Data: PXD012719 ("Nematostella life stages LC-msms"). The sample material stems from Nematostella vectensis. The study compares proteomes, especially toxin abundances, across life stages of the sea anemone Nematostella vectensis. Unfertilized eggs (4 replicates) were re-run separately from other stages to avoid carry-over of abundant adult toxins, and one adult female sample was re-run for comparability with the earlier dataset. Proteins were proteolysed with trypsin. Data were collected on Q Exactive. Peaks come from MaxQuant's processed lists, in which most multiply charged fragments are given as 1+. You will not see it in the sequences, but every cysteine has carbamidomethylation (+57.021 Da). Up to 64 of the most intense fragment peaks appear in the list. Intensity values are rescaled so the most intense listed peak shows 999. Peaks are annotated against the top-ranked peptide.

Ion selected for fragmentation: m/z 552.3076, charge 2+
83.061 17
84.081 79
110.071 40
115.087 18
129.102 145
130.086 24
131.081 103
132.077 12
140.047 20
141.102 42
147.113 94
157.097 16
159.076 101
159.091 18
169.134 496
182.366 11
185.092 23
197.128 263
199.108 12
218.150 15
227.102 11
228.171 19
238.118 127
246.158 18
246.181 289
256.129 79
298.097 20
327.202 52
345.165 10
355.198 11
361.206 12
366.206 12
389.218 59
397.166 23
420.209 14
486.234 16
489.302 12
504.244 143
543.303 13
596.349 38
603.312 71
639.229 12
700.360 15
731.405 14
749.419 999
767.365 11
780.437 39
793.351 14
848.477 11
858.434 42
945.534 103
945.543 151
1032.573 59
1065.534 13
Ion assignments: 147.113 -> y1 +K, 246.181 -> y2 +V, 361.206 -> y3 +D, 489.302 -> y4 +K, 749.419 -> y6 +PY, 945.543 -> y8 +PV, 1032.573 -> y9 +S, 159.076 -> b2 +AS, 256.129 -> b3 +P, 355.198 -> b4 +V, 858.434 -> b8, 129.102 -> y1-H2O, 130.086 -> y1-NH3, 228.171 -> y2-H2O, 731.405 -> y6-H2O, 366.206 -> y6-H2O²⁺, 238.118 -> b3-H2O, 131.081 -> a2, 327.202 -> a4, 543.303 -> prec-H2O²⁺, 157.097 -> int. SP-CO, 169.134 -> int. PV-CO, 185.092 -> int. SP, 197.128 -> int. PV, 389.218 -> int. PYK, 504.244 -> int. PYKD, 603.312 -> int. PYKDV, 84.081 -> K-NH3 immonium
Candidate sequences:
1) ASPVPYKDVK, probability 0.99
Modifications: none | Error: -1.5 ppm | Matched intensity: 86% | Bond coverage: 8 of 9 | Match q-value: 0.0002 | Protein match: Sushi domain-containing protein (NEMVEDRAFT_v1g232579, A7S1U3) | Position in protein: 12-21 | Species: Nematostella vectensis | Stretches of unproven order: P5-Y6